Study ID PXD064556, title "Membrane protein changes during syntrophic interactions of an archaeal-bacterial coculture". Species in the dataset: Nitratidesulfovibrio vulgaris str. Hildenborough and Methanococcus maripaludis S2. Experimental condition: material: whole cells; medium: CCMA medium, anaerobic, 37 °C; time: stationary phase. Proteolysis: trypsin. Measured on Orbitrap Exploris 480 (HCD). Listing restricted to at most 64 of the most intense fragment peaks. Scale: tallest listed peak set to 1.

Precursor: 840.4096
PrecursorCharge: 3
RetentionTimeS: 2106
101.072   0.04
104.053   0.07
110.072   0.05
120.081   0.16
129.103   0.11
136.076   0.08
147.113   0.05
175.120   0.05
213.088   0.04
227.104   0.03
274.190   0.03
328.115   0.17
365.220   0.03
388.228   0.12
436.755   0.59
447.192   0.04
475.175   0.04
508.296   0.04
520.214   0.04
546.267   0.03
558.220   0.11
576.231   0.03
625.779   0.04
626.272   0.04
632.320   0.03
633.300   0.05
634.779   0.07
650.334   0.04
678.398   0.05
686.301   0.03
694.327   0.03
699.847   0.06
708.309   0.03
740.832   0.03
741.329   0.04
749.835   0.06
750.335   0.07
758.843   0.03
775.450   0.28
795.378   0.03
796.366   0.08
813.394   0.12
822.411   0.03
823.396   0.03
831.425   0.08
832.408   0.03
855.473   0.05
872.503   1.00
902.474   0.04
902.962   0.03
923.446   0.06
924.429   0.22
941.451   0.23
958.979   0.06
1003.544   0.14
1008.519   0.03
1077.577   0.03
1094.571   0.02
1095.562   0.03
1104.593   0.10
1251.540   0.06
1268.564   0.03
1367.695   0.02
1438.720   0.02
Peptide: QGVDHLYQPDDFTMPPGIVYAR
Posterior probability: 99%
PTMs: none | Chemical formula: C114H167N29O34S | Calculated monoisotopic mass: 2518.1951 Da | Share of listed intensity explained: 79% | Species: Nitratidesulfovibrio vulgaris
Fragment matches: y1 (175.120), y6 (678.398), y7 (775.450), y7++ (388.228), y8 (872.503), y8++ (436.755), y9 (1003.544), y10 (1104.593), b6 (650.334), b7 (813.394), b8 (941.451), b11 (1268.564), b11++ (634.779), b13++ (758.843), y8-NH3 (855.473), b5-NH3 (520.214), b6-H2O (632.320), b6-NH3 (633.300), b7-H2O (795.378), b7-NH3 (796.366), b8-H2O (923.446), b8-NH3 (924.429), b11-NH3 (1251.540), b11-H2O++ (625.779), b11-NH3++ (626.272), b13-H2O++ (749.835), b13-NH3++ (750.335), a1 (101.072), int(PD) (213.088), int(PDD) (328.115), int(PPGI) (365.220), int(PDDFT) (576.231), imm M (104.053), imm H (110.072), imm F (120.081), imm Y (136.076)